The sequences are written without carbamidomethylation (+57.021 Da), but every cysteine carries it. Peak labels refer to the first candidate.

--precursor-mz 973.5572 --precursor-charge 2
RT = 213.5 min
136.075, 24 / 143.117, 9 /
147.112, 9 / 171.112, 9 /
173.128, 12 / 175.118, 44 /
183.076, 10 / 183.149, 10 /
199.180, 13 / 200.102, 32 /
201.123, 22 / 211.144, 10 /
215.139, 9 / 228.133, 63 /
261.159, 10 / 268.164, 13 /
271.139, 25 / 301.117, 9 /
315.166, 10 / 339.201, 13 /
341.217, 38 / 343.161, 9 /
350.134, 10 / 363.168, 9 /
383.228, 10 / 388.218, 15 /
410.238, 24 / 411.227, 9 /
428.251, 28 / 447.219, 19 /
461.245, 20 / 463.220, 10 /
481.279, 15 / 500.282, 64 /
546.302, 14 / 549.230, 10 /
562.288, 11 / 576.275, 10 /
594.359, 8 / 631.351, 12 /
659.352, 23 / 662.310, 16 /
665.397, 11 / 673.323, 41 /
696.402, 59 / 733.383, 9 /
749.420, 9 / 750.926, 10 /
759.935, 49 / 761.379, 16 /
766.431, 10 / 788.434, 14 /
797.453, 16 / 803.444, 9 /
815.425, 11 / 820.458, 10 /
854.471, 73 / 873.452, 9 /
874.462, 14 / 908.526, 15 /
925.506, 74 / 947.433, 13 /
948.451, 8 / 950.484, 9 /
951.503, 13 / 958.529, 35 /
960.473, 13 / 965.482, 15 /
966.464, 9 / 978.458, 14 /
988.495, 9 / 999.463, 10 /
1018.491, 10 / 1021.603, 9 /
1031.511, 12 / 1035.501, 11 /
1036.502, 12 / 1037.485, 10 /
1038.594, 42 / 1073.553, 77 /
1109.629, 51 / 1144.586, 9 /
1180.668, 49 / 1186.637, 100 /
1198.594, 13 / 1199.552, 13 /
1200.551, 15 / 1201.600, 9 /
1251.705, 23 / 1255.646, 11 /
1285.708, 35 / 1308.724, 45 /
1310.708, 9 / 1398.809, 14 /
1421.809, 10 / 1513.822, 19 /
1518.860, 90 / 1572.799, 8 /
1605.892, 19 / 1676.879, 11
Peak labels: 1518.860 (y16+), 925.506 (y9+), 854.471 (y8+), 500.282 (y4+), 228.133 (b2+), 696.402 (y6+), 1109.629 (y11+), 759.935 (y16++), 1180.668 (y12+), 1308.724 (y14+), 175.118 (y1+), 1038.594 (y10+), 341.217 (b3+), 200.102 (int GAA), 428.251 (b4+), 271.139 (int GAAA), 410.238 (b4-H2O+), 1251.705 (y13+), 201.123 (int LS), 1605.892 (y17+), 797.453 (y7+), 908.526 (b10+), 481.279 (int PLGAAA), 339.201 (int PLGA), 268.164 (int PLG), 173.128 (int LS-CO), 750.926 (y16-H2O++), 1421.809 (y15+), 211.144 (int PL), 183.149 (int PL-CO), 315.166 (int NLS), 820.458 (b9-NH3+), 411.227 (b4-NH3+), 1021.603 (b11+), 749.420 (b8-NH3+), 143.117 (int LG-CO), 171.112 (int LG), 803.444 (y17++)
Candidates:
#1 LNLSPLGAAALAGTPVPIDR (99%)
PTMs: none; Molecular formula: C87H148N24O26; Precursor mass error: +0.1 ppm; Share of listed intensity explained: 53%; Bonds covered: 15 of 19; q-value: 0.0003; Neutral mass: 1945.100 Da; Residues the ladder does not order: L1-N2, P15-V16, P17-D19

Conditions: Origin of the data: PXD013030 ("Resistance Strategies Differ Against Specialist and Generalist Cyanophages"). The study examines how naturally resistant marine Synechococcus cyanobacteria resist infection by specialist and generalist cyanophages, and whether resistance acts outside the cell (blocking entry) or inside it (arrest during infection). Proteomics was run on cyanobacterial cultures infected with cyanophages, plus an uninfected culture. Recorded for this sample: organism: Synechococcus; treatment: cyanophage infection. The peptides result from digestion with trypsin. Acquisition: HCD on Q Exactive.